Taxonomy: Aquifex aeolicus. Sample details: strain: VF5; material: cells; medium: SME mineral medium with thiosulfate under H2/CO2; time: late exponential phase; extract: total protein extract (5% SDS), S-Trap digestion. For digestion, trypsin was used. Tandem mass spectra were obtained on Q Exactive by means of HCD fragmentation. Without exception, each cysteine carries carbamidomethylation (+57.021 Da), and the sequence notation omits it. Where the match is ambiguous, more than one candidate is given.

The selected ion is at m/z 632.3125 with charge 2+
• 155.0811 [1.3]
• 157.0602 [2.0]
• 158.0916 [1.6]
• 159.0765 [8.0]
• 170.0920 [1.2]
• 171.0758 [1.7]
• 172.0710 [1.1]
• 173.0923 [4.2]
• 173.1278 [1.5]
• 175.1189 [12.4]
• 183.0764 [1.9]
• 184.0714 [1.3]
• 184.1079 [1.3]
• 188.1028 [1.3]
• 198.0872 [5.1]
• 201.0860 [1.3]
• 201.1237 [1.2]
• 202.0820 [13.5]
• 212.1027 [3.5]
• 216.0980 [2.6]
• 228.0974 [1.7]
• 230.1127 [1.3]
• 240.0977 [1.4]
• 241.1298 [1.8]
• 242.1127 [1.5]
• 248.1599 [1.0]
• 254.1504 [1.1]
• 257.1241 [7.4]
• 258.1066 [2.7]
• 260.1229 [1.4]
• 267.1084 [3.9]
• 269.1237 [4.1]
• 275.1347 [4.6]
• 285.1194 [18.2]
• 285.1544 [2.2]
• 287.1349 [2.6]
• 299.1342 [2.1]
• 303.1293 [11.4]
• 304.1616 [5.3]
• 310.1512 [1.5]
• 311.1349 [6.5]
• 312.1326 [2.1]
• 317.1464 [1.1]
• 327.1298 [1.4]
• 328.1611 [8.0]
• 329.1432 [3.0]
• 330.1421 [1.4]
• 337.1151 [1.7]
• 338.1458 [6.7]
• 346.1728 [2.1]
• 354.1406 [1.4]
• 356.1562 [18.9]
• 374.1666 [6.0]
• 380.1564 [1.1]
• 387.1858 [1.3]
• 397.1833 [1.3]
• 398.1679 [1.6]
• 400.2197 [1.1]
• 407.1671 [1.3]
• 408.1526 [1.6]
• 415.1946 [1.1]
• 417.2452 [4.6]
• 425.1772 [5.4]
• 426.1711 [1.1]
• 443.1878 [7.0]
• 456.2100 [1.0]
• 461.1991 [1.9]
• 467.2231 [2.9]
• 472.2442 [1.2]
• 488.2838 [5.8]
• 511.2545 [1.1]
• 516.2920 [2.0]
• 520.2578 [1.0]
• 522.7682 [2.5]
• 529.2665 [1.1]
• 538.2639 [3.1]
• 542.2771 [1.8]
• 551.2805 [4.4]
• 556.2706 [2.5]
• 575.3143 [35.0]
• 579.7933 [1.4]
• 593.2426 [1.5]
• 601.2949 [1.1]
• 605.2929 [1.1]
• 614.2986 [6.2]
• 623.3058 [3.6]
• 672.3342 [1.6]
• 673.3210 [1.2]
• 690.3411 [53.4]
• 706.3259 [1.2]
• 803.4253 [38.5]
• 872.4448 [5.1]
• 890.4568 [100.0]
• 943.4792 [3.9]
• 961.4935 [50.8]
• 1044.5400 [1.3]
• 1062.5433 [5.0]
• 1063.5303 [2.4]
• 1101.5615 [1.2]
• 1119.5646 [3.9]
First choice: SGGTASLDSAIER 99%
PTMs: none; Precursor error: +0.1 ppm; Share of listed intensity explained: 80%; Cleavages seen: 11 of 12; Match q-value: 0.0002; Protein: Ferredoxin oxidoreductase gamma subunit (forG1, O67256); Location: 183-195; Taxon: Aquifex aeolicus
Annotation: y1 at 175.1189; y2 at 304.1616; y3 at 417.2452; y4 at 488.2838; y5 at 575.3143; y6 at 690.3411; y7 at 803.4253; y8 at 890.4568; y9 at 961.4935; y10 at 1062.5433; y11 at 1119.5646; b3 at 202.0820; b4 at 303.1293; b5 at 374.1666; b6 at 461.1991; y1-NH3 at 158.0916; y2-NH3 at 287.1349; y3-NH3 at 400.2197; y6-H2O at 672.3342; y6-NH3 at 673.3210; y8-H2O at 872.4448; y9-H2O at 943.4792; y9-H2O++ at 472.2442; y10-H2O at 1044.5400; y10-H2O++ at 522.7682; y11-H2O at 1101.5615; y11-H2O++ at 551.2805; y12-H2O++ at 579.7933; b3-H2O at 184.0714; b4-H2O at 285.1194; b5-H2O at 356.1562; b6-H2O at 443.1878; b7-H2O at 556.2706; a4 at 275.1347; a5 at 346.1728; prec-H2O++ at 623.3058; int TA-H2O at 155.0811; int GT at 159.0765; int TA at 173.0923; int SL-CO at 173.1278; int GGT-H2O at 198.0872; int SL at 201.1237; int GTA-H2O at 212.1027; int GGT at 216.0980; int GTA at 230.1127; int TAS-H2O at 242.1127; int TAS at 260.1229; int GTAS at 317.1464; int ASLD at 387.1858